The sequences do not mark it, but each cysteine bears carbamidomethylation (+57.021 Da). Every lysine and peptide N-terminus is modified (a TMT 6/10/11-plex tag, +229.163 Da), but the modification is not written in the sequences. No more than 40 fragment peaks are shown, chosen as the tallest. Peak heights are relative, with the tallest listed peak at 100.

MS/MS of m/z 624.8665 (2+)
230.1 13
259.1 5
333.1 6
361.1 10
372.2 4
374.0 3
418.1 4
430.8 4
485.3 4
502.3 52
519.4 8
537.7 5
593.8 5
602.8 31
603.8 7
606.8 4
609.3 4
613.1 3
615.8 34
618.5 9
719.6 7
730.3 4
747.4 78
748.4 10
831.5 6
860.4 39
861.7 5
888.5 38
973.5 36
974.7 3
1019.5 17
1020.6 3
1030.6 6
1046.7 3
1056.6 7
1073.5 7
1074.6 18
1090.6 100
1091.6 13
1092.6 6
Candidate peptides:
1) MGTVELLTR	0.99
Modified residues: only the fixed ones
Chemical formula: C51[13C]4H98N13[15N]O16S
Mass error: +5.9 ppm
Source protein: RNA polymerase sigma factor RpoD (rpoD, P00579)
Position in protein: 105-113
Termini: one end was not made by the enzyme
Ions assigned: 259.1 y2-NH3, 333.1 a1, 361.1 b1, 372.2 y3-NH3, 418.1 b2, 485.3 y4-NH3, 502.3 y4, 519.4 b3, 615.8 p-H2O^2, 747.4 b5, 748.4 b5 iso1, 831.5 y7, 860.4 b6, 888.5 y8, 973.5 b7, 974.7 b7 iso1, 1046.7 a8, 1056.6 b8-H2O, 1074.6 b8

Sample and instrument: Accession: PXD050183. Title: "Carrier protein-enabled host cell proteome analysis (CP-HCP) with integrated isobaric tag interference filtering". Source species: Escherichia coli. Sample conditions: strain: DH5-alpha; material: cell lysate digest; medium: LB broth. Enzymatic digestion was performed using trypsin. The instrument in this experiment was Orbitrap Fusion; ions were fragmented by CID. The fragment scans are low resolution (about ±0.5 m/z).